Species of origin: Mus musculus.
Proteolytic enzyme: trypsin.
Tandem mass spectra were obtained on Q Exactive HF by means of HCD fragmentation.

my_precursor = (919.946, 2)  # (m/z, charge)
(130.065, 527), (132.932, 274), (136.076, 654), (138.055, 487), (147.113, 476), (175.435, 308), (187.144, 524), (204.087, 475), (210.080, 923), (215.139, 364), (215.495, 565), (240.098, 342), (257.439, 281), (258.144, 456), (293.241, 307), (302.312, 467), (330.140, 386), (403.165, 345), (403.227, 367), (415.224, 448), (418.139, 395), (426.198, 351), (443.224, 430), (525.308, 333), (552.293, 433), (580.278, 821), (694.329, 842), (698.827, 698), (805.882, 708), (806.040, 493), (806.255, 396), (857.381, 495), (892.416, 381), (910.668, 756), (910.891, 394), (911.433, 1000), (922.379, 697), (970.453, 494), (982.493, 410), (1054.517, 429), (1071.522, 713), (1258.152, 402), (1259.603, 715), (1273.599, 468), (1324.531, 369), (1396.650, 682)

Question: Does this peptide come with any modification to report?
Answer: Yes. To be listed: oxidation on W11.

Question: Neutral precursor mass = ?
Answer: Subtract 1.00728 from the m/z and multiply the result by 2: 1837.877 Da.

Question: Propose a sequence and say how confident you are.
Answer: ASGNIHNYLTW[Oxidation]YQQK
Assignment confidence: 90%
Next best: none close

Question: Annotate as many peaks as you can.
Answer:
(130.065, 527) ?, (132.932, 274) ?, (136.076, 654) imm. Y, (138.055, 487) ?, (147.113, 476) y(1), (175.435, 308) ?, (187.144, 524) internal-LT-CO, (204.087, 475) ?, (210.080, 923) ?, (215.139, 364) internal-LT, (215.495, 565) ?, (240.098, 342) ?, (257.439, 281) ?, (258.144, 456) y(2)-NH3, (293.241, 307) ?, (302.312, 467) ?, (330.140, 386) b(4), (403.165, 345) ?, (403.227, 367) y(3), (415.224, 448) ?, (418.139, 395) ?, (426.198, 351) b(5)-NH3, (443.224, 430) b(5), (525.308, 333) ?, (552.293, 433) ?, (580.278, 821) b(6), (694.329, 842) b(7), (698.827, 698) y(10)++, (805.882, 708) ?, (806.040, 493) ?, (806.255, 396) ?, (857.381, 495) b(8), (892.416, 381) ?, (910.668, 756) ?, (910.891, 394) ?, (911.433, 1000) parent-NH3++, (922.379, 697) ?, (970.453, 494) ?, (982.493, 410) y(7), (1054.517, 429) ?, (1071.522, 713) b(10), (1258.152, 402) ?, (1259.603, 715) y(9), (1273.599, 468) b(11), (1324.531, 369) ?, (1396.650, 682) y(10)

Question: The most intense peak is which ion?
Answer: Assignment for m/z 911.433: parent-NH3++, i.e. the whole peptide after loss of ammonia.

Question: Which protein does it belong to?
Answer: LC protein (LC, A0A0C6EL31), residues 45 to 59.